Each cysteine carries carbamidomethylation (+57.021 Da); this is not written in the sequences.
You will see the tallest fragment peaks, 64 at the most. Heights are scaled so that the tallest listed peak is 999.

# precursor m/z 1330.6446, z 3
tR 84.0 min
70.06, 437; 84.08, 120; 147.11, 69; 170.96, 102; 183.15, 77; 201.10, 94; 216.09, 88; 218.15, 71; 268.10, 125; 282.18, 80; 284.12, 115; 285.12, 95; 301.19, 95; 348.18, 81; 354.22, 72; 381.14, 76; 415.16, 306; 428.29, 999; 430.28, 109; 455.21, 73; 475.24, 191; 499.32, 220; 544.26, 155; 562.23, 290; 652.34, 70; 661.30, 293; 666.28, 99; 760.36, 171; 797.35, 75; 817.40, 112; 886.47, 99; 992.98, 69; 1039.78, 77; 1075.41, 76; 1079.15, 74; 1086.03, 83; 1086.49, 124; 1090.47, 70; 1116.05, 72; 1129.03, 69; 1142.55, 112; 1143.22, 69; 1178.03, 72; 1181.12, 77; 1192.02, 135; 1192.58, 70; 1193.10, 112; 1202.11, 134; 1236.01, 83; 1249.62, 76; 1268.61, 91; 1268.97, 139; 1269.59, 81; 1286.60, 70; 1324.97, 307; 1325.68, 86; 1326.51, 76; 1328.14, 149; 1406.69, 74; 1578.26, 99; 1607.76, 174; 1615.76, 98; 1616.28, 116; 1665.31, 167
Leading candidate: DAPMFVVGVNEHEYKPELDIVSNASCTTNCLAPLAK
Est. probability: 0.90
Modified residues: only the fixed ones
Molecular formula: C173H273N45O57S3
Precursor error: +2.8 ppm
Intensity explained: 62%
Labelled peaks: y1 +K 147.11, y2 +A 218.15, y4 +PL 428.29, y5 +A 499.32, y8 +NCL 886.47, y13 1406.69, y15 +SN 1607.76, y29++ 1615.76, y30++ +V 1665.31, y34+++ 1268.61, b3 +DAP 284.12, b4 +M 415.16, b5 +F 562.23, b6 +V 661.30, b7 +V 760.36, b8 +G 817.40, b19++ 1086.03, b20++ +I 1142.55, b24++ 1328.14, y21-NH3++ 1129.03, y22-H2O++ 1192.58, y22-NH3++ 1193.10, y28-H2O++ 1578.26, precursor-NH3+++ 1324.97, int LAP 282.18, int PELD 455.21, int PMFV 475.24, imm P 70.06, imm K-NH3 84.08

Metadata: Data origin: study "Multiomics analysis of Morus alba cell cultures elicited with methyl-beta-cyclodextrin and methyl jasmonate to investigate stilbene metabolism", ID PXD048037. The sample is from Morus alba. The sample: material: suspension culture cells; extract: total protein, phenol extraction, tryptic digest; time: 24 h. Enzyme used for proteolysis: trypsin. These are CID spectra acquired on 6550 iFunnel Q-TOF LC/MS.